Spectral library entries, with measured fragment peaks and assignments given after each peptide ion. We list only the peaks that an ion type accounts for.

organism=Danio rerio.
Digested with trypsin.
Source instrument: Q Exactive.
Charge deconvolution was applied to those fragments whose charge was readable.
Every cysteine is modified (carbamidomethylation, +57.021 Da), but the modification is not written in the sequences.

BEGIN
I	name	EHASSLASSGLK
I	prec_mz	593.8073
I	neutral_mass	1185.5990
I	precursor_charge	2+
102.055 Th, 20 = a1
110.071 Th, 45 = immonium H
129.102 Th, 100 = y1-H2O
130.086 Th, 49 = y1-NH3
147.113 Th, 95 = y1
249.098 Th, 51 = b2-H2O
260.196 Th, 6 = y2
267.108 Th, 50 = b2
317.217 Th, 7 = y3
320.135 Th, 11 = b3-H2O
338.145 Th, 19 = b3
404.248 Th, 9 = y4
491.282 Th, 7 = y5
562.312 Th, 12 = y6
762.430 Th, 16 = y8
849.464 Th, 35 = y9
902.497 Th, 6 = y10-H2O
920.504 Th, 59 = y10
1040.490 Th, 13 = b11
1057.564 Th, 21 = y11
END
Probability: 0.99